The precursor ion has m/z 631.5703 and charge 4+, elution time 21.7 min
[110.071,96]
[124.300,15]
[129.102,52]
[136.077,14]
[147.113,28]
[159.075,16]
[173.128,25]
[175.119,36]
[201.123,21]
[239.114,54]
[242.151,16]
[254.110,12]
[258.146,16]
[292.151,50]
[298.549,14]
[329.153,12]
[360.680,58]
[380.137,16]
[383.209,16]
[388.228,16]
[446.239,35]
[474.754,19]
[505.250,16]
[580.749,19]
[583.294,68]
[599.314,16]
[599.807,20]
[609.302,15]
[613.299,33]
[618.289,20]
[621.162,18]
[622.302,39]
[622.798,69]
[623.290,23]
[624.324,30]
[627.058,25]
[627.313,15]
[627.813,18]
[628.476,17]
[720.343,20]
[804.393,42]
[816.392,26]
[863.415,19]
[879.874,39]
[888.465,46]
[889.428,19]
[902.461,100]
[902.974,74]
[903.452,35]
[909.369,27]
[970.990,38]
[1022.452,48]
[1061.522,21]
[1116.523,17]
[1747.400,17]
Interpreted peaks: 175.119 = y1 +R | 446.239 = y4 +AAE | 583.294 = y5 +H | 292.151 = y5^2 | 360.680 = y6^2 +H | 474.754 = b9^2 | 804.393 = b16^2 | 902.461 = b18^2 +PV | 970.990 = b19^2 +H | 627.313 = prec-NH3^4 | 110.071 = immonium H | 136.077 = immonium Y
Putative peptide: SRLSYAGGRPPSYAGSPVHHAAER, probability 90%
Residues whose order the peaks leave open: S1-R9, P10-S16, P17-V18, A21-E23

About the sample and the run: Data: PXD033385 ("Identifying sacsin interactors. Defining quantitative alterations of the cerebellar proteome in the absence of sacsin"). Species listed for the study: Homo sapiens and Mus musculus. Conditions of this sample: strain: C57BL/6; material: cerebellum; genotype: wild type; extract: whole tissue lysate (8 M urea); method: Orbitrap Exploris 480. Proteins were proteolysed with trypsin. Fragmentation type: HCD.